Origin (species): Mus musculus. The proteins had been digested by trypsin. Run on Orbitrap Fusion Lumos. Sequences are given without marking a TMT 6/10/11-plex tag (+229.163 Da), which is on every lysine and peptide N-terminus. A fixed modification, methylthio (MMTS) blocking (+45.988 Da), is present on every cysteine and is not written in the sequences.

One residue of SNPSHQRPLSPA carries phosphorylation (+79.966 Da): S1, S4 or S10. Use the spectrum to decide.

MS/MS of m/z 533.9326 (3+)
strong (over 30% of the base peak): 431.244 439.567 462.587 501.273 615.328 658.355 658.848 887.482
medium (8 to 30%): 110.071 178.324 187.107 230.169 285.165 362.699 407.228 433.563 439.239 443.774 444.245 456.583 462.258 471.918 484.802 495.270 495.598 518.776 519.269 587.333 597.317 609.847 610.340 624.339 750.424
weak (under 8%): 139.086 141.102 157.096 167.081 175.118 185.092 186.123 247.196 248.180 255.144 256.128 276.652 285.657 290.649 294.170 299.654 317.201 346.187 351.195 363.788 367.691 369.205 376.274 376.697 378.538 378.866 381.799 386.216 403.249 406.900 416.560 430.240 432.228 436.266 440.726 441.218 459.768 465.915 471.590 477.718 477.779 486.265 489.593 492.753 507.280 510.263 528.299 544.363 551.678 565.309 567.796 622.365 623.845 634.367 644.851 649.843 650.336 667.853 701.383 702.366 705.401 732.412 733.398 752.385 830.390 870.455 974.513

The position is S10, as in SNPSHQRPLS(ph)PA. It is S10, and not S4, that fits b5++ at 376.697, b7++ at 518.776 and b4 at 615.328. S10 accounts for b2 at 431.244, b7++ at 518.776 and b4 at 615.328, which S1 cannot do.

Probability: 99%
Peak annotations:
mz,ion
187.107,y2 +PA
317.201,b1 +S
431.244,b2 +N
528.299,b3 +P
615.328,b4 +S
752.385,b5 +H
376.697,b5++
440.726,b6++ +Q
518.776,b7++ +R
623.845,b9++ +PL
256.128,y3-H3PO4
622.365,y6-H3PO4
750.424,y7-H3PO4
830.390,y7-H2O
887.482,y8-H3PO4
444.245,y8-H3PO4++
974.513,y9-H3PO4
597.317,b4-H2O
367.691,b5-H2O++
510.263,b7-NH3++
658.355,b10-H3PO4++
403.249,a2
587.333,a4
501.273,p-H3PO4+++
110.071,imm. H
230.169,cleaved tag